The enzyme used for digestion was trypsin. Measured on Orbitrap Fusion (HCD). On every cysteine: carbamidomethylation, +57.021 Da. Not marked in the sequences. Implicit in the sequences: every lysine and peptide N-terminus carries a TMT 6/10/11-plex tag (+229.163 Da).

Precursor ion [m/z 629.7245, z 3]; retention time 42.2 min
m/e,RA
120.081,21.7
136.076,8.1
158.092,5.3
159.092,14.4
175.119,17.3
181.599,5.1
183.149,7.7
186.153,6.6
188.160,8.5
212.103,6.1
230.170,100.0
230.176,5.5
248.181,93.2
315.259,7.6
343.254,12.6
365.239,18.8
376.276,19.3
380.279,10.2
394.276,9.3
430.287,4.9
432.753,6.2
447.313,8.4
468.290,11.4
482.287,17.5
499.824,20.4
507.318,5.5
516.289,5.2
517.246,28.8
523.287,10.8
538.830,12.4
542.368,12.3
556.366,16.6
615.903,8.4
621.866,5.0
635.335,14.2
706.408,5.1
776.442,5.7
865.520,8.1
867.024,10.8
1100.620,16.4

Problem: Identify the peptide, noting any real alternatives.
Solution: LSKPNIFILNNR
Probability correct: 0.99
Lower-ranked matches: none found

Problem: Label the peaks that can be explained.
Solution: 120.081 is F immonium, 158.092 is y1-NH3, 175.119 is y1, 230.170 is cleaved tag, 315.259 is a1, 343.254 is b1, 394.276 is b3²⁺, 430.287 is b2, 499.824 is b5²⁺, 516.289 is y4, 556.366 is b6²⁺, 776.442 is y6, 1100.620 is y9

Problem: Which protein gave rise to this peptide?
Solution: Mitofusin-1 (Mfn1, Q8R4Z9), residues 227 to 238.

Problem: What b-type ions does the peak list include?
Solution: b1, b2, b3, b5 and b6.

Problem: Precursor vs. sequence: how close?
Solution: A theoretical m/z of 629.7242 puts the error at +0.5 ppm.